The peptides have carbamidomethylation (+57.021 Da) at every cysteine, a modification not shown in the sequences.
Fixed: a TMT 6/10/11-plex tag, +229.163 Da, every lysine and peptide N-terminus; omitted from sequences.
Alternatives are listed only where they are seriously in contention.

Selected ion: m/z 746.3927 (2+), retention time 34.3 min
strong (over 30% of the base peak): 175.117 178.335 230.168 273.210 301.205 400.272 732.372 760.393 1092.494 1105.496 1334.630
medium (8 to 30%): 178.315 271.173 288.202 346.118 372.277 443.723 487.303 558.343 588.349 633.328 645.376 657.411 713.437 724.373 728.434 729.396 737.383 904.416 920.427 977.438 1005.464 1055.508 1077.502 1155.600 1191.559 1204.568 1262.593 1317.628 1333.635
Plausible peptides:
1. AVSTGDCGQVLR: firm, 99%
PTMs: only the fixed ones; Chemical formula: C58[13C]4H107N18[15N]O21S; Protein's organism: Homo sapiens; Measured neutral mass: 1490.771 Da; Residues the ladder does not order: none
Peak labels: 175.117 [y1]; 230.168 [intact tag]; 271.173 [y2-NH3]; 273.210 [a1]; 288.202 [y2]; 301.205 [b1]; 372.277 [a2]; 400.272 [b2]; 487.303 [b3]; 588.349 [b4]; 645.376 [b5]; 732.372 [y6]; 737.383 [prec-H2O 2+]; 760.393 [b6]; 904.416 [y8]; 920.427 [b7]; 977.438 [b8]; 1005.464 [y9]; 1077.502 [a9]; 1092.494 [y10]; 1105.496 [b9]; 1191.559 [y11]; 1204.568 [b10]

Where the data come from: The sample was obtained from Homo sapiens. The study tests whether reduced nicotinamide mononucleotide (NMNH) raises NAD+ and NADH more strongly than NMN and how it affects glycolysis, the TCA cycle and cell growth. Proteomics of human cultured cells treated with NMNH or control used TMT sixplex labelling, so each run holds a mix of conditions, apparently split into HPLC fractions. Experimental condition: material: cultured cells. Proteins were subjected to digestion with trypsin. Precursors were fragmented using HCD; instrument: Orbitrap Fusion Lumos.